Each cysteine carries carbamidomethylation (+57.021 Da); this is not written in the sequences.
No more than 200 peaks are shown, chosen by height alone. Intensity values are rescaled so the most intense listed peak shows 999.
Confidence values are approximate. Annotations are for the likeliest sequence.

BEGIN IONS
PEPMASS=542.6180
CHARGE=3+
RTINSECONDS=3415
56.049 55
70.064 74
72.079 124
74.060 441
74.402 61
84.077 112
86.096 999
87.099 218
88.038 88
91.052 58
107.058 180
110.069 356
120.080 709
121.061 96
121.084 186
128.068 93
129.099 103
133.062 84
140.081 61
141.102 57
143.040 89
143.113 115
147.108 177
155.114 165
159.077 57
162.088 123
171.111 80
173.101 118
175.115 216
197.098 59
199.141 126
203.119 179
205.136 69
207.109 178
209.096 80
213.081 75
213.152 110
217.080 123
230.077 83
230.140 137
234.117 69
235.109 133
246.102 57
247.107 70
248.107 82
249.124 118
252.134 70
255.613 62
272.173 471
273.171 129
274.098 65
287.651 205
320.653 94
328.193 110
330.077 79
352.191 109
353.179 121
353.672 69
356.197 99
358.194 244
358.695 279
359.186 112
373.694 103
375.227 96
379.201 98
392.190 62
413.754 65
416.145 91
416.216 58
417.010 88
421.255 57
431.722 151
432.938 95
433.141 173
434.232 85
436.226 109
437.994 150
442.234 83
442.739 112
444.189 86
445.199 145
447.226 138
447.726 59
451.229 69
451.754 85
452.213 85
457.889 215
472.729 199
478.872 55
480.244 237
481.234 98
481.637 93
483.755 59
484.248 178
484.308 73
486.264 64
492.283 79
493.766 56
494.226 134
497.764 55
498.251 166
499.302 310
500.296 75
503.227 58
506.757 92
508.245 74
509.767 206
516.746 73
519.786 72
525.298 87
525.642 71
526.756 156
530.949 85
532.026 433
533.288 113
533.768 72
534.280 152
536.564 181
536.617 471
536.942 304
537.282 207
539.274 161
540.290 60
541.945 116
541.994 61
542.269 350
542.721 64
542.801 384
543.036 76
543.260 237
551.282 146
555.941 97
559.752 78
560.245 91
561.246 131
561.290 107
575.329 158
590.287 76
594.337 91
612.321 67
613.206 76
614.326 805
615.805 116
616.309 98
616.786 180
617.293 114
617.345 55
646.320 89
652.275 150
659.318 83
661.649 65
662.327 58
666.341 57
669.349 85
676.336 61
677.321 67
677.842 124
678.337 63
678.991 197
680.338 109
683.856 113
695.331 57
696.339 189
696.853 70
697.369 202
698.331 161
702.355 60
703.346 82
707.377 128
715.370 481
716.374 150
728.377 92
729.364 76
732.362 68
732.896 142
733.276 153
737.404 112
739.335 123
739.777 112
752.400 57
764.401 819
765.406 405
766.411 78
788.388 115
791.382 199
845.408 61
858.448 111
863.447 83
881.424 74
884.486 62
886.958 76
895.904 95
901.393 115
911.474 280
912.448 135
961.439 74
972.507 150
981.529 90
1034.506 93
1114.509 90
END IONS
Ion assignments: 70.06 immonium P, 74.06 immonium T, 86.10 immonium L/I, 87.10 immonium L/I isotope, 110.07 immonium H, 120.08 immonium F, 121.08 immonium F isotope, 159.08 internal TG, 171.11 b2, 217.08 internal TD, 230.08 internal DN, 249.12 internal FT, 272.17 y2, 358.19 y6++, 373.69 b9-H2O++, 431.72 y7++, 447.23 b10-H2O++, 447.73 b10-H2O++ isotope, 451.23 y8-H2O++, 497.76 b11-H2O++, 499.30 y4, 506.76 b11++, 508.25 y10-H2O++, 536.62 precursor-H2O+++, 536.94 precursor-NH3+++, 575.33 b6-H2O, 614.33 y5, 615.81 y12-NH3++, 616.31 y12-NH3++ isotope, 677.84 b14++, 683.86 y13-H2O++, 697.37 y6-H2O, 707.38 b8, 715.37 y6, 716.37 y6 isotope, 728.38 y14++, 764.40 b9, 765.41 b9 isotope, 766.41 b9 2nd isotope, 845.41 y7-NH3, 911.47 b10
Proposed sequence: GIAHITGGGFTDNIPR, fairly confident
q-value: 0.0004 | Order taken from the database: G1-I2, A3-G8, N13-I14, P15-R16

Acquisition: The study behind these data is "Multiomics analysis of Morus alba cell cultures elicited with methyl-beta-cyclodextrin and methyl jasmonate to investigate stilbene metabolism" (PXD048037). Taxon: Morus alba. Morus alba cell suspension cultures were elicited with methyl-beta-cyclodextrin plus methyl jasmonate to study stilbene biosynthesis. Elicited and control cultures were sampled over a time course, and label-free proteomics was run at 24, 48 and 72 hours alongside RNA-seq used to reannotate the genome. Sample conditions: material: suspension culture cells; extract: total protein, phenol extraction, tryptic digest. Cleavage enzyme: trypsin. Fragmentation was carried out by CID, with 6550 iFunnel Q-TOF LC/MS as the instrument.